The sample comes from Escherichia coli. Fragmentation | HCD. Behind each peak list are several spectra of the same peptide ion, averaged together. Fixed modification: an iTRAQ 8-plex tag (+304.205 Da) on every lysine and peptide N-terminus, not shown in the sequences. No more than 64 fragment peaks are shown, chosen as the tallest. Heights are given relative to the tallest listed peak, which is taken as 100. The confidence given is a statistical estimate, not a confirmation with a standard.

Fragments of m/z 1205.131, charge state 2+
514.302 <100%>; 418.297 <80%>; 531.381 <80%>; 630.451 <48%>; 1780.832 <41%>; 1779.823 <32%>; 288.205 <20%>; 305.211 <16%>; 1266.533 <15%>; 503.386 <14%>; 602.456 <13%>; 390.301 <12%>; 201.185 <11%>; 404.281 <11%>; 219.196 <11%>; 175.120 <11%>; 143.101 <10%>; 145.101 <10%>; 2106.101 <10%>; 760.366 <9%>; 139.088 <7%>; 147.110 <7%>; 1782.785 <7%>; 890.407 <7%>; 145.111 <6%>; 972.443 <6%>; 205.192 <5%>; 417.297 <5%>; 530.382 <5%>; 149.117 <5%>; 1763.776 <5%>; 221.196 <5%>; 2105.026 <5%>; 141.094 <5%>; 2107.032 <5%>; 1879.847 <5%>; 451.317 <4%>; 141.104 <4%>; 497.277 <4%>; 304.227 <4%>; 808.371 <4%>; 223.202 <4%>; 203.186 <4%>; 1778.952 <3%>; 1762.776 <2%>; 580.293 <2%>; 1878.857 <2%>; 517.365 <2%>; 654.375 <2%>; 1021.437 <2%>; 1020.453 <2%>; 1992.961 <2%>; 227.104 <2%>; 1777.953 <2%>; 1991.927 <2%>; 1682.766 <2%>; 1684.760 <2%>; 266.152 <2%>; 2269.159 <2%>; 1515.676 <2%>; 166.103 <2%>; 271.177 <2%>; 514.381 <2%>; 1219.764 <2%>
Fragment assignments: 175.12 (y1+), 227.10 (internal PE), 266.15 (internal PPA), 271.18 (y2-NH3+), 288.21 (y2+), 305.21 (tag ion), 390.30 (a1+), 418.30 (b1+), 497.28 (y4-NH3+), 503.39 (a2+), 514.30 (y4+), 531.38 (b2+), 580.29 (internal PPAWQ), 602.46 (a3+), 630.45 (b3+), 760.37 (y6+), 890.41 (y15++), 972.44 (y8+), 1682.77 (y14+), 1762.78 (y15-NH3+), 1763.78 (y15-NH3+ 13C), 1779.82 (y15+), 1780.83 (y15+ 13C), 1878.86 (y16+), 1879.85 (y16+ 13C), 1991.93 (y17+), 1992.96 (y17+ 13C), 2105.03 (b16-NH3+)
Peptide call: LLVPPAWQNNPDMDPELR
Confidence: confident
Mods: only the fixed ones | Molecular formula: C101[13C]7H169N28[15N]O31S | Intensity explained: 73% | Bond coverage: 9 of 17 | Protein match: Glutamate synthase [NADPH] large chain (gltB, P09831) | Residues: 303-320 | Organism: Escherichia coli | Stretches of unproven order: P5-N10, P11-D12, M13-D14, P15-E16